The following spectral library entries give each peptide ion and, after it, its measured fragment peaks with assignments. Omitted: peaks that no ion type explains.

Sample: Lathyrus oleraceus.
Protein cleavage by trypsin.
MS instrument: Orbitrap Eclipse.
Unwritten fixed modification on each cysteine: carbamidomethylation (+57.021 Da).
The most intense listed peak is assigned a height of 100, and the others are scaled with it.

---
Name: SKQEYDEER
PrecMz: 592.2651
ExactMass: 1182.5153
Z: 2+
masses: [175.118,198.122,216.133,304.160,344.192,433.202,475.694,548.228,548.748,583.260,583.746,711.291,822.318,840.331,950.378,951.359,968.388]
heights: [25,13,48,21,22,18,19,17,18,32,46,48,8,77,18,37,100]
assignment: ["y_1","b_2-H2O","b_2","y_2","b_3","y_3","y_7-H2O++","y_4","y_8++","p-H2O++","p-NH3++","y_5","y_6-H2O","y_6","y_7-H2O","y_7-NH3","y_7"]
Reliability: 0.99

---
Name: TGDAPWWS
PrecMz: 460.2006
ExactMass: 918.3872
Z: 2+
masses: [106.050,131.081,159.077,159.092,256.145,274.104,284.140,292.129,327.131,345.141,470.216,600.279,610.263,628.276]
heights: [16,9,12,100,21,23,24,7,4,9,4,4,3,4]
assignment: ["y_1","a_2","b_2","imm W","int. PW-CO","b_3","int. PW","y_2","b_4-H2O","b_4","int. PWW","a_6","b_6-H2O","b_6"]
Reliability: 0.99

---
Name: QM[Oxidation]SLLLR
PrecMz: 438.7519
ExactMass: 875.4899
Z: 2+
masses: [84.044,86.096,101.071,158.092,175.119,259.074,271.176,288.203,346.107,401.287,514.371,583.393,601.403,684.437]
heights: [30,39,9,9,56,23,8,31,22,60,26,7,100,12]
assignment: ["imm Q-NH3","imm L/I","a_1","y_1-NH3","y_1","b_2-NH3","y_2-NH3","y_2","b_3-NH3","y_3","y_4","y_5-H2O","y_5","y_6-CH4SO"]
Reliability: 0.90

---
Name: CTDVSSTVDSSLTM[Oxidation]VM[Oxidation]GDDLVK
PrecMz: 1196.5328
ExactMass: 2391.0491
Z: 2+
masses: [147.113,234.091,262.085,359.103,377.113,448.187,474.293,476.183,535.221,545.201,563.210,646.343,729.379,793.376,892.449,1076.529,1140.520,1340.643,1363.672,1364.684,1542.724]
heights: [8,9,23,24,100,29,10,29,8,13,12,22,13,24,12,16,10,8,14,18,12]
assignment: ["y_1","a_2","b_2","b_3-H2O","b_3","a_4","y_4","b_4","a_5","b_5-H2O","b_5","y_6","y_7-CH4SO","y_7","y_8","y_10-CH4SO","y_10","y_12","y_13-CH4SO","y_13-CH4SO 13C","y_14"]
Reliability: 0.99

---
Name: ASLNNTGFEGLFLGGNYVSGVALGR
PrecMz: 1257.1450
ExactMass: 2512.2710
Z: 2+
masses: [120.080,175.119,216.097,228.134,232.140,254.150,345.225,416.262,483.222,500.248,515.333,572.352,584.271,601.291,659.385,758.454,788.364,921.513,1035.558,1087.513,1092.581,1132.580,1149.602,1262.686,1263.690,1409.753,1410.757,1522.835,1523.841,1579.860,1580.864,1708.904,1709.905,1912.995]
heights: [7,10,5,5,24,7,14,39,6,6,5,19,8,5,46,17,8,14,9,5,27,6,100,50,53,60,75,9,15,35,62,13,24,5]
assignment: ["imm F","y_1","int. NT","int. LN","y_2","b_3-H2O","y_3","y_4","b_5-NH3","b_5","y_5","y_6","b_6-NH3","b_6","y_7","y_8","b_8-NH3","y_9","y_10","b_11-NH3","y_11","y_12-NH3","y_12","y_13","y_13 13C","y_14","y_14 13C","y_15","y_15 13C","y_16","y_16 13C","y_17","y_17 13C","y_19"]
Reliability: 0.99